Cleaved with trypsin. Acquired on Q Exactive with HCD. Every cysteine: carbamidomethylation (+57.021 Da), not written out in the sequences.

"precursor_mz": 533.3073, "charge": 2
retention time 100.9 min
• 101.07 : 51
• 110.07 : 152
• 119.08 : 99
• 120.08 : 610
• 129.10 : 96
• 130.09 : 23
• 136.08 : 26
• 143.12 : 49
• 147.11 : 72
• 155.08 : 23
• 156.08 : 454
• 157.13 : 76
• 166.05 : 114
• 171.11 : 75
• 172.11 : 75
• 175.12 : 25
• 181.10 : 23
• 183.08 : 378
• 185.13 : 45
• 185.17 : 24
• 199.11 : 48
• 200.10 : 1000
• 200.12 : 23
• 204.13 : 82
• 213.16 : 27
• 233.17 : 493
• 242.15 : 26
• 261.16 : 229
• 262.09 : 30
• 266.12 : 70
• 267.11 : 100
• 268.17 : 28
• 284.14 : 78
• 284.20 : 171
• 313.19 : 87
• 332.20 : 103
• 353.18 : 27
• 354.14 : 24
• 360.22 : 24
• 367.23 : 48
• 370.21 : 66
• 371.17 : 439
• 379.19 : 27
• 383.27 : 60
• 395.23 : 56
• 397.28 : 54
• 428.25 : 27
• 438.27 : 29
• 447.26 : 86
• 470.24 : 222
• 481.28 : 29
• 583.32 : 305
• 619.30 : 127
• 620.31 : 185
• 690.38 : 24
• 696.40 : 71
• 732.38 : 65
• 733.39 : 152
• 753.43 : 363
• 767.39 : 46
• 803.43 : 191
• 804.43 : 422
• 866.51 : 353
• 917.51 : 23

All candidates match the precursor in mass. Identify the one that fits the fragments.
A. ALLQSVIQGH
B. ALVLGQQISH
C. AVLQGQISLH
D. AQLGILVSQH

The peptide is AQLGILVSQH (D). In terms of matched b and y ions, the counts are 2 for A, 4 for B, 3 for C and 10 for D.

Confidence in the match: 0.99
Peak identities:
mz,ion
156.08,y1
284.14,y2
371.17,y3
470.24,y4
583.32,y5
753.43,y7
866.51,y8
200.10,b2
313.19,b3
370.21,b4
266.12,y2-H2O
267.11,y2-NH3
354.14,y3-NH3
183.08,b2-NH3
353.18,b4-NH3
172.11,a2
143.12,int. LG-CO
171.11,int. LG
185.17,int. LV-CO
213.16,int. LV
242.15,int. QL
284.20,int. LGI
383.27,int. GILV
397.28,int. LGIL
428.25,int. LVSQ
101.07,immonium Q
110.07,immonium H